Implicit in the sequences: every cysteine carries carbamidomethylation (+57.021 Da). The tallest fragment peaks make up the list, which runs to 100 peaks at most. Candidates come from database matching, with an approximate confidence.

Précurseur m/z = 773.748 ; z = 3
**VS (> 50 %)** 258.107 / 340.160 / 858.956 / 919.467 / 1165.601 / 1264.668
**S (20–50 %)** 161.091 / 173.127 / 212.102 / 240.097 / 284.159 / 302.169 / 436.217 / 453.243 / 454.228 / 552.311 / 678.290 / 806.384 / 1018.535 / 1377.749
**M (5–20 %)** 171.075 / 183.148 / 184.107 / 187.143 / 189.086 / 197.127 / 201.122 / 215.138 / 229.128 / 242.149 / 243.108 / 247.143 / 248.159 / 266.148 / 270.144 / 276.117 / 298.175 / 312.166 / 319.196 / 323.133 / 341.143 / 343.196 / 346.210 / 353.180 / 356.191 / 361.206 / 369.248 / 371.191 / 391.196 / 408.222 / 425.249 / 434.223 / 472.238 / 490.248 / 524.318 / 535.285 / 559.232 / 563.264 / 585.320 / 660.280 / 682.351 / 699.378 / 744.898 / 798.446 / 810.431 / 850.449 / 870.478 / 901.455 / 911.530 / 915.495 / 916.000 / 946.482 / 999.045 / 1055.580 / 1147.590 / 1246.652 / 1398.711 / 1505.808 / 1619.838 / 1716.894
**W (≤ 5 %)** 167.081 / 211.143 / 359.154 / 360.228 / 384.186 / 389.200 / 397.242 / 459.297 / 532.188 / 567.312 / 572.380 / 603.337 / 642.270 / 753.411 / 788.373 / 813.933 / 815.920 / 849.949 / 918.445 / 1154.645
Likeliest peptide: TSSITIPNQIVFVIKDEDATK
Estimated confidence: 0.99
Formula: C103H171N25O35; Monoisotopic mass: 2318.2369 Da; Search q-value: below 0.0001; Taxon: Flavobacterium johnsoniae; Neutral mass: 2318.222 Da; Order not shown by the fragments: T1-S2, T20-K21
Ions assigned:
161.091: a2
171.075: b2-H2O
173.127: int SI-CO
183.148: int IP-CO
184.107: int PN-CO
187.143: int IT-CO
189.086: b2
197.127: int IT-H2O
201.122: int SI
211.143: int IP
212.102: int PN
215.138: int IT
242.149: int QI
243.108: int NQ
247.143: int VF
248.159: y2
258.107: b3-H2O
276.117: b3
302.169: y3-NH3
319.196: y3
340.160: int PNQ
346.210: int VFV
356.191: int NQI
360.228: int IVF
361.206: a4
371.191: b4-H2O
389.200: b4
434.223: y4
453.243: int IPNQ
459.297: int IVFV
472.238: b5-H2O
490.248: b5
552.311: int PNQIV
563.264: y5
585.320: b6-H2O
603.337: b6
660.280: y6-H2O
678.290: y6
699.378: int PNQIVF
744.898: y13-NH3^2+
753.411: y13^2+
788.373: y7-H2O
806.384: y7
810.431: y14^2+
849.949: y15-H2O^2+
850.449: y15-NH3^2+
858.956: y15^2+
870.478: b16-NH3^2+
901.455: y8-H2O
915.495: y16^2+
919.467: y8
1018.535: y9
1147.590: y10-H2O
1154.645: b11
1165.601: y10
1246.652: y11-H2O
1264.668: y11
1377.749: y12
1505.808: y13
1716.894: y15

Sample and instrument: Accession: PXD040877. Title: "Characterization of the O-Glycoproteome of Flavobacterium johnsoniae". Sample organism: Flavobacterium johnsoniae UW101. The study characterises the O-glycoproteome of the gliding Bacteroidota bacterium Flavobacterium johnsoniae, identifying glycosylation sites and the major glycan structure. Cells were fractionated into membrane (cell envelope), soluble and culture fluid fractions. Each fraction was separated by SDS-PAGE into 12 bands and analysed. Conditions of this sample: strain: UW101; material: soluble fraction; extract: SDS-PAGE gel bands, trypsin digest. The protease used was trypsin. Instrument = Orbitrap Fusion Lumos.